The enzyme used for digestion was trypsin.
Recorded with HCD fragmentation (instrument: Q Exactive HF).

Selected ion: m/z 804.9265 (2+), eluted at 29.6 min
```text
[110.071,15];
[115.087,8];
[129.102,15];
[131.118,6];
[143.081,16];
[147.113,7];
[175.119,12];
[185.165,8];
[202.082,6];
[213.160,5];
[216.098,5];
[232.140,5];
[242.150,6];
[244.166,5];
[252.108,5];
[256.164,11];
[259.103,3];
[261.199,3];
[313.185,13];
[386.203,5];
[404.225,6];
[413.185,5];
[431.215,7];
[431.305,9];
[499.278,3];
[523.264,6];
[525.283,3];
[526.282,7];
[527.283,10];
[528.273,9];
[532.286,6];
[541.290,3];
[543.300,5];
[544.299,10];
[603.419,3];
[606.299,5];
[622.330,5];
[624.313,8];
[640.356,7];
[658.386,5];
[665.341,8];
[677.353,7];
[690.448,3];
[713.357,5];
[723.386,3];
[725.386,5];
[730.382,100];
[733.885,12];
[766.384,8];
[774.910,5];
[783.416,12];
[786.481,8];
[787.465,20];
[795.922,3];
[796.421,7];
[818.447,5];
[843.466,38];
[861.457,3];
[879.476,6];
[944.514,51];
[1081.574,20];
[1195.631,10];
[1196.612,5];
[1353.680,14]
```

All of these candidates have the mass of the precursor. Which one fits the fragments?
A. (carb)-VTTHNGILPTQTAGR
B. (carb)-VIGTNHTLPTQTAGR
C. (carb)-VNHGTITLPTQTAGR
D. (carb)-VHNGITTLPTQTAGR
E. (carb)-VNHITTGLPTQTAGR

Answer: B ((carb)-VIGTNHTLPTQTAGR).

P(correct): 90%
Matched peaks: 110.07 -> imm. H, 115.09 -> a1, 143.08 -> b1, 175.12 -> y1, 216.10 -> internal TN, 232.14 -> y2, 252.11 -> internal NH, 256.16 -> b2, 313.19 -> b3, 386.20 -> internal IGTN, 404.23 -> y4, 528.27 -> b5, 532.29 -> y5, 541.29 -> y10++, 665.34 -> b6, 677.35 -> y13++, 713.36 -> y7-NH3, 725.39 -> y14-NH3++, 730.38 -> y7, 733.89 -> y14++, 766.38 -> b7, 795.92 -> p-H2O++, 796.42 -> p-NH3++, 843.47 -> y8, 861.46 -> b8-H2O, 879.48 -> b8, 944.51 -> y9, 1081.57 -> y10, 1195.63 -> y11, 1353.68 -> y13